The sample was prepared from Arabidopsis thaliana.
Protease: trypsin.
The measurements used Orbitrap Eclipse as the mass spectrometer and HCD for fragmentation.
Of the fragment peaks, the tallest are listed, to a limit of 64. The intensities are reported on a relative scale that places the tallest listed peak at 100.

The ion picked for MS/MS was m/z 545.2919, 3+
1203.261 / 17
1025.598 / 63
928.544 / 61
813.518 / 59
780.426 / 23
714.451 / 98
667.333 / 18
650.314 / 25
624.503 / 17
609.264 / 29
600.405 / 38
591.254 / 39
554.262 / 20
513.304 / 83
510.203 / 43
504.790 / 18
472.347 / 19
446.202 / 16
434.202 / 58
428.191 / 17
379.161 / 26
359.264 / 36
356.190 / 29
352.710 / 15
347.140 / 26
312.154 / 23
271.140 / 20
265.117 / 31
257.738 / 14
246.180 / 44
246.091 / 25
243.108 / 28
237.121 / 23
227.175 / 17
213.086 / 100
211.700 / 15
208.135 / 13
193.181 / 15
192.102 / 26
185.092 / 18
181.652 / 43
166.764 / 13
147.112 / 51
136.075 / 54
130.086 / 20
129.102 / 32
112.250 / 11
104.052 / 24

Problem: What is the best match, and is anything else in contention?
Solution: YTGGMVPDVNQIIVK
Est. probability: 0.99
Could also be: -

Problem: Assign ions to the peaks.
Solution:
147.112: y1+
246.180: y2+
359.264: y3+
472.347: y4+
600.405: y5+
714.451: y6+
813.518: y7+
928.544: y8+
1025.598: y9+
513.304: y9++
265.117: b2+
379.161: b4+
510.203: b5+
609.264: b6+
129.102: y1-H2O+
130.086: y1-NH3+
504.790: y9-NH3++
591.254: b6-H2O+
237.121: a2+
185.092: PD-CO internal
213.086: PD internal
227.175: II internal
243.108: NQ internal
246.091: GGM internal
312.154: VPD internal
347.140: TGGM internal
356.190: NQI internal
104.052: imm(M)
136.075: imm(Y)

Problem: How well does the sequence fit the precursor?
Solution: Theory gives m/z 545.2921; the error is then -0.4 ppm.